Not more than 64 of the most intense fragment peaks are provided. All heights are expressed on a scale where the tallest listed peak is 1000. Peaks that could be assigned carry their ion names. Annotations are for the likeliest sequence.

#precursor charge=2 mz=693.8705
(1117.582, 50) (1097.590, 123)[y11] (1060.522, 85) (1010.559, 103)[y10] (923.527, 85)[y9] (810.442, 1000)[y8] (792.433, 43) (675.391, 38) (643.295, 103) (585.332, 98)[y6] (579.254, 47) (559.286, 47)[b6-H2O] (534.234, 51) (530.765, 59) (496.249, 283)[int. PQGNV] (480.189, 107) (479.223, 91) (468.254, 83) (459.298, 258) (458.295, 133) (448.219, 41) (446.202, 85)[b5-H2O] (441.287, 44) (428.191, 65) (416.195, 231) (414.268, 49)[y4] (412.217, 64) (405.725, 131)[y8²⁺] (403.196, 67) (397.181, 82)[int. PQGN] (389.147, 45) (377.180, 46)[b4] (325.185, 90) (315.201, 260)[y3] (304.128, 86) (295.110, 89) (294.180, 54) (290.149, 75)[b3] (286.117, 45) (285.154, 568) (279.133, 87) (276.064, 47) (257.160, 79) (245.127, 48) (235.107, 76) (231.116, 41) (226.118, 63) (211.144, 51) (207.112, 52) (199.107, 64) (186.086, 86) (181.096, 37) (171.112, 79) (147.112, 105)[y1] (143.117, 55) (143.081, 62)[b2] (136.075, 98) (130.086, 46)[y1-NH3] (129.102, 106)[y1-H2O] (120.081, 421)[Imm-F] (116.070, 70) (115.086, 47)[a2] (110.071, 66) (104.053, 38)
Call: AAFSSLPQGNVPAK
Conf.: firm, 99%
Also possible: none
Calculated monoisotopic mass: 1385.7303 Da | Mass error: -2.8 ppm | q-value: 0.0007 | Protein: Cytochrome b-c1 complex subunit 2, mitochondrial-like (LOC116297235, A0A6P8I9F6) | Location: 250-263 | Residues the ladder does not order: P7-Q8, G9-N10, P12-A13

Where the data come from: Origin (species): Actinia fragacea. Sample details: extract: SDT buffer protein extract, trypsin digest. For digestion, trypsin was used. Instrument: Q Exactive HF, HCD.